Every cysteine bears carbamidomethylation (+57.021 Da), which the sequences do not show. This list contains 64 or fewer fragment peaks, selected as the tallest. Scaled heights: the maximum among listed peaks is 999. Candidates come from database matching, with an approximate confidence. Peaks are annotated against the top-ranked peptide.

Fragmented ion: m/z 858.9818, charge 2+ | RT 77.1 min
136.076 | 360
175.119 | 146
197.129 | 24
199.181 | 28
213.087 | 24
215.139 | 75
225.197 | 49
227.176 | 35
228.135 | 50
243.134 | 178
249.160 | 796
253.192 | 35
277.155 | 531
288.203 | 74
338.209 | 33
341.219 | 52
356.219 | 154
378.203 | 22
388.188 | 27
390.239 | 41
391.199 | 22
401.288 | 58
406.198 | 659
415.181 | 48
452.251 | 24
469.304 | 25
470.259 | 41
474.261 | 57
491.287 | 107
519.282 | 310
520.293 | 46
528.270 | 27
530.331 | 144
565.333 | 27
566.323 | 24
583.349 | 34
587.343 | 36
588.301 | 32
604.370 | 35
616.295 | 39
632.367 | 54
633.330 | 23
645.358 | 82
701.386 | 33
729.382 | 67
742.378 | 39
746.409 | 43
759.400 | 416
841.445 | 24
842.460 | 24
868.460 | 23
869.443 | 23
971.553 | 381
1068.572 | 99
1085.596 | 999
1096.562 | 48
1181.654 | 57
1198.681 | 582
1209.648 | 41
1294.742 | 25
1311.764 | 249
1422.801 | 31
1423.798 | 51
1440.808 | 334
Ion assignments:
136.076  Imm-Y
175.119  y(1)
199.181  internal-LL-CO
215.139  internal-IE-CO
227.176  internal-LL
228.135  internal-LN
243.134  internal-IE
249.160  a(2)
277.155  b(2)
288.203  y(2)
338.209  internal-IEL-H2O
341.219  internal-LLN
356.219  internal-IEL
378.203  a(3)
388.188  b(3)-H2O
401.288  y(3)
406.198  b(3)
469.304  internal-IELL
470.259  internal-ELLN
491.287  a(4)
519.282  b(4)
520.293  b(4) M+1
530.331  y(4)
604.370  a(5)
632.367  b(5)
645.358  y(5)
729.382  b(6)-NH3
742.378  y(6)-NH3
746.409  b(6)
759.400  y(6)
841.445  y(7)-NH3
842.460  b(7)-NH3
971.553  y(8)
1068.572  y(9)-NH3
1085.596  y(9)
1181.654  y(10)-NH3
1198.681  y(10)
1294.742  y(11)-NH3
1311.764  y(11)
1422.801  y(12)-H2O
1423.798  y(12)-H2O M+1
1440.808  y(12)
Ranked matches:
1. YIELLNLVNDEILR 0.99
PTMs: none
Elemental formula: C78H129N19O24
Precursor mass error: +1.9 ppm
Bond coverage: 11 of 13
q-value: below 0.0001
Measured neutral mass: 1715.949 Da
Residues the ladder does not order: Y1-I2, L7-V8

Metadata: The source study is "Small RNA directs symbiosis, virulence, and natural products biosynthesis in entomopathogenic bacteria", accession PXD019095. Origin (species): Photorhabdus laumondii. The study examines how the Hfq-dependent small RNA ArcZ controls specialized metabolite production in entomopathogenic bacteria by base-pairing with the mRNA of the repressor HexA. Label-free proteomics of bacterial cell pellets was used alongside transcriptomics to describe the regulon. Digestion was done with trypsin. Spectra were acquired on Q Exactive.